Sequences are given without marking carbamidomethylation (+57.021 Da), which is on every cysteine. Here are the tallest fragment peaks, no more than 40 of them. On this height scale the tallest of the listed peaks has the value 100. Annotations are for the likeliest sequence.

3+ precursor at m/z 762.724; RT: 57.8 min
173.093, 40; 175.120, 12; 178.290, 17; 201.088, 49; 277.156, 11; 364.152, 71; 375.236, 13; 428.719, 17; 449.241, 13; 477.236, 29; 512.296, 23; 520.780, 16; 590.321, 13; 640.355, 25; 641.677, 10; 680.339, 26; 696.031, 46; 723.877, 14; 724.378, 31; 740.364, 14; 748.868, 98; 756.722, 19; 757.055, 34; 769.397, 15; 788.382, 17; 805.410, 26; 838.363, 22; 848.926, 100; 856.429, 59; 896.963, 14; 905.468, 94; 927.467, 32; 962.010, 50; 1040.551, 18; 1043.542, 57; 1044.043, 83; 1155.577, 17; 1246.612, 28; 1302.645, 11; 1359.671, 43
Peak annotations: 175.12 y1, 375.24 y3, 512.30 y4, 640.36 y5, 769.40 y6, 856.43 y7, 428.72 y7 2+, 927.47 y8, 1040.55 y9, 520.78 y9 2+, 1155.58 y10, 1302.65 y11, 748.87 y13 2+, 805.41 y14 2+, 848.93 y15 2+, 905.47 y16 2+, 962.01 y17 2+, 641.68 y17 3+, 1043.54 y18 2+, 696.03 y18 3+, 201.09 b2, 364.15 b3, 477.24 b4, 590.32 b5, 1246.61 b11, 896.96 y16-NH3 2+, 173.09 a2, 449.24 a4, 756.72 parent-H2O 3+, 757.06 parent-NH3 3+, 277.16 int YL, 1044.04 y18 2+ 13C
Sequence: AEYLLSLHGFDLASEQHTVR
Chance of being right: 99%
Alternative assignments: none close
Modifications: none; Elemental formula: C102H156N28O32; Calculated mass: 2285.1440 Da; Intensity explained: 86%; Cleavages seen: 16 of 19; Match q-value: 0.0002; Protein: Co-chaperone protein HscB (hscB, P0A6M1); Protein's organism: Escherichia coli; Order taken from the database: A1-E2, H8-G9, T18-V19

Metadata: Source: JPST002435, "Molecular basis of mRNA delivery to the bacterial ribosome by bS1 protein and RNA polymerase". The sample was taken from Escherichia coli. Recorded for this sample: fraction: peptide SEC fraction 8. The digest was prepared with trypsin. Peptides were fragmented with HCD and the spectra were recorded on Orbitrap Fusion Lumos.